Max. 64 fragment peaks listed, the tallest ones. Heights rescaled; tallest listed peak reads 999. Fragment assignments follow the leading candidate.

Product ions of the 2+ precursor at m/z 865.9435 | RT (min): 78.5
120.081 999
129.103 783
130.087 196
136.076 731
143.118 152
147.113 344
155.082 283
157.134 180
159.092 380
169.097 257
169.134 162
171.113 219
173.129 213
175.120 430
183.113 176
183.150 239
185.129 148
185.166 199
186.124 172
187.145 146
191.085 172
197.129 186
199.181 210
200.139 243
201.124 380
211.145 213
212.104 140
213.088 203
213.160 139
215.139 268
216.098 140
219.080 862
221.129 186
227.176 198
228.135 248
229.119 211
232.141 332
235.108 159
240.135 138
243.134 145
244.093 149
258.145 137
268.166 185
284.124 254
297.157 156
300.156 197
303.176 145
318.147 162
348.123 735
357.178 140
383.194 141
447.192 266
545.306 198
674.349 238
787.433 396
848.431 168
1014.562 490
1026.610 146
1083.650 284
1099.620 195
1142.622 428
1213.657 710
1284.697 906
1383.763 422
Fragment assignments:
ion	m/z
y1	175.120
y2	232.141
y5	545.306
y6	674.349
y7	787.433
y9	1014.562
y10	1142.622
y11	1213.657
y12	1284.697
y13	1383.763
b2	219.080
b3	348.123
b4	447.192
b2-CH4SO	155.082
b3-CH4SO	284.124
b4-CH4SO	383.194
a2	191.085
int. AEV	300.156
Matches:
  M[Oxidation]AEVAAQNIIEALEGR: almost certain
PTMs: oxidation on M1
Chemical formula: C72H123N21O26S
Mass error: +3.2 ppm
Measured neutral mass: 1729.872 Da
Residues the ladder does not order: M1-A2, N8-I9, A12-E14

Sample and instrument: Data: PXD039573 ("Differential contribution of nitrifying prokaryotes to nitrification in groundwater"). The sample: material: groundwater filter biomass (0.2 µm); setting: karstic carbonate rock aquifer groundwater; extract: phenol-chloroform protein extract, in-gel tryptic digest. Enzymatic digestion was performed using trypsin. Setup: Q Exactive HF, HCD.